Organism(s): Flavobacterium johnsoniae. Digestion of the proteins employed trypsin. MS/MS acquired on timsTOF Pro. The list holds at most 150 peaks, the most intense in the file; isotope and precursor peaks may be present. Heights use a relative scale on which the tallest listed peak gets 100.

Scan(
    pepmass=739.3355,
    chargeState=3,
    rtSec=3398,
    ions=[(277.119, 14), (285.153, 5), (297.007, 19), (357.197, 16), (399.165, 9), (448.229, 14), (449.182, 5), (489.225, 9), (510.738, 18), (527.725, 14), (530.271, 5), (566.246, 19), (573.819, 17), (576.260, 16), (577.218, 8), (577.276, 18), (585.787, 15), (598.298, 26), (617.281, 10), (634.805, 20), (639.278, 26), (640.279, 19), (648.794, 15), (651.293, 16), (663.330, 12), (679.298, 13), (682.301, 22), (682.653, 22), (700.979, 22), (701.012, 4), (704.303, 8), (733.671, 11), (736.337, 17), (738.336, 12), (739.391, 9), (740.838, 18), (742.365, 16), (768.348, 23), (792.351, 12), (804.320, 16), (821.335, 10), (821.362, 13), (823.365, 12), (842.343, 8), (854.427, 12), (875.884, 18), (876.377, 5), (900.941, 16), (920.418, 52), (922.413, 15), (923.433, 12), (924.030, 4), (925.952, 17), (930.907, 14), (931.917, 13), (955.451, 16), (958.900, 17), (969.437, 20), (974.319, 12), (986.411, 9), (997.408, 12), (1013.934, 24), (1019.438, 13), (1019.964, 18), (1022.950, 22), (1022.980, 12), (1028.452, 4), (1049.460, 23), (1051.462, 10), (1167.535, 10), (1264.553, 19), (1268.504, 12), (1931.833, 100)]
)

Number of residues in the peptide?
A total of 19 residues.

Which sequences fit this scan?
  GNIAMNHAPNFEVDEEC(+57.02)IR - 99%

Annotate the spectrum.
448.23 y3, 577.28 y4, 821.34 y6, 920.42 y7, 1049.46 y8, 704.30 y11 2+, 930.91 y15 2+, 1931.83 y16, 1022.95 y17 2+, 285.15 b3, 510.74 b10 2+, 1167.54 b11, 648.79 b12 2+, 804.32 y6-NH3, 792.35 b8-NH3, 875.88 b16-H2O 2+, 733.67 parent-NH3 3+